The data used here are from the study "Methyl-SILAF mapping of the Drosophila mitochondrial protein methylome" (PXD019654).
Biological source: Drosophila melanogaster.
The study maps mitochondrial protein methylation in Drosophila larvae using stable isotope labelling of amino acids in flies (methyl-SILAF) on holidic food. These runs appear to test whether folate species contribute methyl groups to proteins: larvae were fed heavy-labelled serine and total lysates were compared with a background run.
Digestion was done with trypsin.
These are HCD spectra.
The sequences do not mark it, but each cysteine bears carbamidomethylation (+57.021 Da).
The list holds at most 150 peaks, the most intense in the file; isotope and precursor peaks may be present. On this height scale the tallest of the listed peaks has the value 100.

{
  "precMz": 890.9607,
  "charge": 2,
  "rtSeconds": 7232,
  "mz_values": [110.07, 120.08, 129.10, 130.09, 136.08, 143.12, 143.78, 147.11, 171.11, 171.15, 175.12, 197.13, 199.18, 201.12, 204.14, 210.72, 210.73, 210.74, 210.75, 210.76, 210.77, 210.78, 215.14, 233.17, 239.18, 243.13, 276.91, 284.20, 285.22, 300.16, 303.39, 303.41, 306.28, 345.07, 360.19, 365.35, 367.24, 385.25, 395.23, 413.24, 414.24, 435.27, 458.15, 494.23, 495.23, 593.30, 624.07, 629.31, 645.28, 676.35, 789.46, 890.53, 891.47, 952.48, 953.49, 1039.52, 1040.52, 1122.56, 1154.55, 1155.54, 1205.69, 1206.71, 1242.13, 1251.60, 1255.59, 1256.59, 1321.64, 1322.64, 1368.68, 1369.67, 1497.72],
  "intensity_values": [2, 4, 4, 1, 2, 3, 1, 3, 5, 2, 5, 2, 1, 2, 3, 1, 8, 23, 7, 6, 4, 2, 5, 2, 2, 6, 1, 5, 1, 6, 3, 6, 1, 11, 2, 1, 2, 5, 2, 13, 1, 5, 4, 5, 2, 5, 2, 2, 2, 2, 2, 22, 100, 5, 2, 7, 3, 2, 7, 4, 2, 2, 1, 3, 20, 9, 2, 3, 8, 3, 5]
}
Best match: IGIEITDSPYVVESMK
How sure: very high
Alternative assignments: -
Chemical formula: C79H129N17O27S
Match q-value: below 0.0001
Protein: Phosphoenolpyruvate carboxykinase [GTP] (Pepck2, Q7JXB5)
Organism: Drosophila melanogaster
Residues the ladder does not order: I1-G2, P9-V11, E13-M15
Annotation: [(1255.59, "y11"), (413.24, "b4"), (1256.59, "y11 iso1"), (1368.68, "y12"), (1154.55, "y10"), (1039.52, "y9"), (300.16, "int. GIE"), (284.20, "b3"), (952.48, "y8"), (494.23, "y4"), (171.11, "b2"), (593.30, "y5"), (385.25, "a4"), (1497.72, "y13"), (129.10, "y1-H2O"), (1155.54, "y10 iso1"), (147.11, "y1"), (143.12, "a2"), (1040.52, "y9 iso1"), (953.49, "y8 iso1"), (136.08, "Imm-Y"), (395.23, "b4-H2O"), (495.23, "y4 iso1"), (360.19, "int. PYV"), (130.09, "y1-NH3"), (414.24, "b4 iso1")]